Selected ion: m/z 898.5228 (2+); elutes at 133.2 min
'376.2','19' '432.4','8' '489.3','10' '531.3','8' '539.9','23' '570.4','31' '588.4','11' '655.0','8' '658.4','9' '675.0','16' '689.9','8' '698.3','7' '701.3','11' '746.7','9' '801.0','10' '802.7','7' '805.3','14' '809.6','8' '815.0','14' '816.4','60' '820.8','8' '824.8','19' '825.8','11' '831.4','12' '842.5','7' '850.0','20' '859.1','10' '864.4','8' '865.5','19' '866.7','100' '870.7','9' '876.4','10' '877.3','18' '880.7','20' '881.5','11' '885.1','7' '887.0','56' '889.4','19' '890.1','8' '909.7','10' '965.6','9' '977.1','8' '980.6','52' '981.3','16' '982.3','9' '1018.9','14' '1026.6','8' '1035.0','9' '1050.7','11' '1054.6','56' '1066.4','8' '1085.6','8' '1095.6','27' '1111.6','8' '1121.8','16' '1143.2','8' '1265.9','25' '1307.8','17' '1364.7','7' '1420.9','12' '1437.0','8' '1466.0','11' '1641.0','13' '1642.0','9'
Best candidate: [TMT6plex]-TTVGIDAYAWLK[TMT6plex]
ID confidence: 99%
Other contenders: none found
Modified residues: a TMT 6/10/11-plex tag on the N-terminus and a TMT 6/10/11-plex tag on K12
Elemental formula: C79[13C]8H136N16[15N]2O22
Calculated monoisotopic mass: 1795.0286 Da
Precursor mass error: +1.4 ppm
Backbone bonds with an ion: 11 of 11
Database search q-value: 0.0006
Organism: Paratrimastix pyriformis
Neutral mass: 1795.031 Da
Ion assignments: {"376.2": "y1", "432.4": "b2", "489.3": "y2", "531.3": "b3", "570.4": "b4-H2O", "588.4": "b4", "658.4": "y3-NH3", "701.3": "b5", "746.7": "y4", "816.4": "b6", "889.4": "precursor-H2O 2+", "909.7": "y5", "980.6": "y6", "1050.7": "b8", "1095.6": "y7", "1121.8": "b9", "1265.9": "y9", "1307.8": "b10", "1364.7": "y10", "1420.9": "b11", "1466.0": "y11"}

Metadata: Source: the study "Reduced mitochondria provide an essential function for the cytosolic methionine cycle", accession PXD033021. Sample origin: Paratrimastix pyriformis. The sample: material: cells; tmt channels: differential centrifugation subcellular fractions (LOPIT). The digestion used trypsin. Run on Orbitrap Fusion, fragmented with CID. Fragment masses are of low resolution, good to about 0.5 m/z.